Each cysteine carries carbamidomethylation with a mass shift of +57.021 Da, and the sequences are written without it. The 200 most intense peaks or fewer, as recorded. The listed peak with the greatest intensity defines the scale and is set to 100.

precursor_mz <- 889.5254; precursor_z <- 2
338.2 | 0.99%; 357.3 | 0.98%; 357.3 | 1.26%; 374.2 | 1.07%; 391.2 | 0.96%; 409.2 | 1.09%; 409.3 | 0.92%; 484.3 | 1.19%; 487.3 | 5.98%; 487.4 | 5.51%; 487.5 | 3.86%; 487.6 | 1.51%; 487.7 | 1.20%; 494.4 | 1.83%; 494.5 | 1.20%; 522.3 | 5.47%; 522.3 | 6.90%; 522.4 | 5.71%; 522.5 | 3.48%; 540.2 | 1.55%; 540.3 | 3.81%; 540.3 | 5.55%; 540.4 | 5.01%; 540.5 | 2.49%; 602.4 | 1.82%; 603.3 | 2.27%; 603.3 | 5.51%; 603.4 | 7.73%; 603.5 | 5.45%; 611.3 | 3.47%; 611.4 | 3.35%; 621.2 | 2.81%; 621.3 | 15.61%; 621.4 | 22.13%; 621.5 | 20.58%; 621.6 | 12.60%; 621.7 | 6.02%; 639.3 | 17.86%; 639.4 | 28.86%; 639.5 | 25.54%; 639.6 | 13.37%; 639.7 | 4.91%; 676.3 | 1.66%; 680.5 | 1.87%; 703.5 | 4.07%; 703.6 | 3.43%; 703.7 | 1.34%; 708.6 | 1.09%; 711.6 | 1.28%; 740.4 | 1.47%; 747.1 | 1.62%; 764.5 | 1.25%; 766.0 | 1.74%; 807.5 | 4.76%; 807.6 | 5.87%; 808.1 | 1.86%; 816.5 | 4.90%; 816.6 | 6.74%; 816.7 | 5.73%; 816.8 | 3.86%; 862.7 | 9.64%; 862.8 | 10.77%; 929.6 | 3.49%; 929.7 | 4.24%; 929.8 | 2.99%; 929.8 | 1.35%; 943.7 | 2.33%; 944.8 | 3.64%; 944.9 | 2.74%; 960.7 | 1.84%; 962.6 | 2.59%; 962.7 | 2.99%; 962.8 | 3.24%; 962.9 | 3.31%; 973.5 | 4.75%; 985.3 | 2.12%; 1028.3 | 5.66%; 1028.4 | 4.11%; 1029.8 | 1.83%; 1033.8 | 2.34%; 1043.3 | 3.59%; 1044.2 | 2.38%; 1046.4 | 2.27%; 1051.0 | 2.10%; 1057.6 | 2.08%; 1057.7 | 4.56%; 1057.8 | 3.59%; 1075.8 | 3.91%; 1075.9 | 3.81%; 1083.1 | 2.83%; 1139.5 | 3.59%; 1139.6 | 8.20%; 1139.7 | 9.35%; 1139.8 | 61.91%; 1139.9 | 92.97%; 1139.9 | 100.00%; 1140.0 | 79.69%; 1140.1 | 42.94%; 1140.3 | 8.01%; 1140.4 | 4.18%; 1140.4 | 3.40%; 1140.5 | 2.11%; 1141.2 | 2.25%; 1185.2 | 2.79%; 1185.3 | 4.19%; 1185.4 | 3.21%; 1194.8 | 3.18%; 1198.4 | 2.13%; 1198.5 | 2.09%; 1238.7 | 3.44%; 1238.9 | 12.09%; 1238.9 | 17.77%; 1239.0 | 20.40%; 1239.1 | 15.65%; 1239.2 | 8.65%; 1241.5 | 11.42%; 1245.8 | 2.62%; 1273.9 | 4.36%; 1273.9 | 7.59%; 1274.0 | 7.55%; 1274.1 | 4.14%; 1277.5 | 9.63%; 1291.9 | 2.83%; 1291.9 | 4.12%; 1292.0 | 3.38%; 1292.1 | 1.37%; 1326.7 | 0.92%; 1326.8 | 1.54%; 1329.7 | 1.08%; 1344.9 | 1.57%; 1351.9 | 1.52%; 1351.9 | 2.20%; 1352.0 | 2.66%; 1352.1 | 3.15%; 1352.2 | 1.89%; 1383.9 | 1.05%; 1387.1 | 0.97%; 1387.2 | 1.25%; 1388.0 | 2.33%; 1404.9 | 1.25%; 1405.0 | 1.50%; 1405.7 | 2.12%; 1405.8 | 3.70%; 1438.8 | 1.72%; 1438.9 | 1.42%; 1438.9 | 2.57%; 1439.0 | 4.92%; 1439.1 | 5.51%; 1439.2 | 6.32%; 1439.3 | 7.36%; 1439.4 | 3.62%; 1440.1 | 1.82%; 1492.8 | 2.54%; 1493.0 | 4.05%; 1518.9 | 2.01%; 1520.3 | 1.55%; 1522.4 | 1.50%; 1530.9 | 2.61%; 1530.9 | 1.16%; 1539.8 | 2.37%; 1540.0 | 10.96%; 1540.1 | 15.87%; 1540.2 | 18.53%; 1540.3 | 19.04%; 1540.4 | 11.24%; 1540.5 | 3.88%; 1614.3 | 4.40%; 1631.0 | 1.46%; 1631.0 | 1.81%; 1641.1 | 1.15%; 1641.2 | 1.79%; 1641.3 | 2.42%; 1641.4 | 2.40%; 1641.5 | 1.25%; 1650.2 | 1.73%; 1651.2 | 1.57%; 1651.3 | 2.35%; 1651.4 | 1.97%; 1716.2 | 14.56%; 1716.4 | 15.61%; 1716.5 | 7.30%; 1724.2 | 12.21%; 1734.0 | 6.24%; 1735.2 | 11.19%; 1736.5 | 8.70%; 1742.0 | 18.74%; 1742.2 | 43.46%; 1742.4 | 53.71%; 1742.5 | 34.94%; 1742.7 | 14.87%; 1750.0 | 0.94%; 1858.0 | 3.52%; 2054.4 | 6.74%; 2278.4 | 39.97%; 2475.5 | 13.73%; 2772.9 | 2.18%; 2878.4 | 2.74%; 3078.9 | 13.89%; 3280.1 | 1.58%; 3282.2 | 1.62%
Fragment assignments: 487.3 (y(4)), 703.5 (y(6)), 816.6 (y(7)), 929.7 (y(8)), 1139.9 (y(10)), 1239.0 (y(11)), 1352.1 (y(12)), 1439.3 (y(13)), 1540.3 (y(14)), 1641.3 (y(15)), 540.3 (b(5)), 639.4 (b(6)), 962.9 (b(9)), 1075.8 (b(10)), 1291.9 (b(12)), 1405.0 (b(13)), 1518.9 (b(14)), 522.4 (b(5)-H2O), 621.4 (b(6)-H2O), 944.8 (b(9)-H2O), 1057.8 (b(10)-H2O), 1273.9 (b(12)-H2O)
ID: HTTSLVPIIITDLNIK
Probability correct: 0.90
Molecular formula: C81H140N20O24 | Monoisotopic mass: 1777.0349 Da | Source protein: 2,3-bisphosphoglycerate-independent phosphoglycerate mutase (gpmI, Q6MSF0) | Residues: 480-495 | Precursor neutral mass: 1777.036 Da

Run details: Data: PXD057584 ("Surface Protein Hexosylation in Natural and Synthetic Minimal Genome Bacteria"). The study's record names Mycoplasmoides genitalium G37 and Mycoplasma mycoides subsp. capri str. GM12. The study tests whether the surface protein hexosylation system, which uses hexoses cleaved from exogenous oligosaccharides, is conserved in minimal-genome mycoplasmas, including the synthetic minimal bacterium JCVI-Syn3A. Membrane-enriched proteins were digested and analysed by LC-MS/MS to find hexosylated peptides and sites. Conditions of this sample: strain: JCVI-Syn3A; material: membrane-enriched cell fraction; genotype: synthetic minimal genome; medium: SP4 medium with 3 mg/mL maltose; time: stationary phase; extract: trypsin/Lys-C digest, C18 cleanup. Cleaved with trypsin. Recorded on LTQ Orbitrap Velos Pro. Expect fragment mass errors of up to 0.5 m/z.